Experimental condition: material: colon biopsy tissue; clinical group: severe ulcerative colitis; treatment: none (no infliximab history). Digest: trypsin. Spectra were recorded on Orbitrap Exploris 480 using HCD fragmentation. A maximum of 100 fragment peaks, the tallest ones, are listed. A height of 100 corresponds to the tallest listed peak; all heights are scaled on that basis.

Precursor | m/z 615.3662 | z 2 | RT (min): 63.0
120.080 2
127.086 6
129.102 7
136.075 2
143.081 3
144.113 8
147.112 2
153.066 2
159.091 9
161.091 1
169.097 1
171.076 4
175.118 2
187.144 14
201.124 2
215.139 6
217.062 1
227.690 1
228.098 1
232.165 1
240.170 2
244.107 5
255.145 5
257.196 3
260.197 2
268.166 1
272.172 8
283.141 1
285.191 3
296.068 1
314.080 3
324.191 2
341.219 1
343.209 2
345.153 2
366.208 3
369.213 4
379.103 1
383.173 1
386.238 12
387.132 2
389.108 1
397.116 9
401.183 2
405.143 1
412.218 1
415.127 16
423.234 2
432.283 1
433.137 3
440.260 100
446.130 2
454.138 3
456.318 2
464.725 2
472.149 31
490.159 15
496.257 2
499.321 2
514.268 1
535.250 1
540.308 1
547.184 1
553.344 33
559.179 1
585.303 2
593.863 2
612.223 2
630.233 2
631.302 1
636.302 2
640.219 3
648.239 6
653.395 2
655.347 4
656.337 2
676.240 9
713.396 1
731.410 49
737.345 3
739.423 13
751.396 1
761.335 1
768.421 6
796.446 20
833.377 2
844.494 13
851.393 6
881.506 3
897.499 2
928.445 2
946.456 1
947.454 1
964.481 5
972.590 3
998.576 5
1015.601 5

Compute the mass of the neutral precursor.
1228.718 Da, obtained as 2 × (m/z − 1.00728).

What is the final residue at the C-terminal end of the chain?
Lysine (K).

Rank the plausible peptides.
TLK(+43.01)IPAMTIAK (prob. 0.90)

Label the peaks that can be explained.
y1-H2O 129.102, y1 147.112, a2 187.144, y2-NH3 201.124, b2 215.139, y7^2+ 366.208, b3-NH3 369.213, b3 386.238, internal PAMT 401.183, y4 432.283, b4 499.321, internal PAMTI 514.268, internal PAMTIA 585.303, y7-H2O 713.396, y7 731.410, y8 844.494, y9-NH3 998.576, y9 1015.601

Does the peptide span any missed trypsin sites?
No missed sites.

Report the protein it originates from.
60 kDa heat shock protein, mitochondrial (HSPD1, P10809), residues 471 to 481.

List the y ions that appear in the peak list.
y1, y4, y7, y8 and y9.

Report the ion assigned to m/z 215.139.
The ion b2 gives the peak at m/z 215.139; it corresponds to the first 2 residues (TL), charge 1+.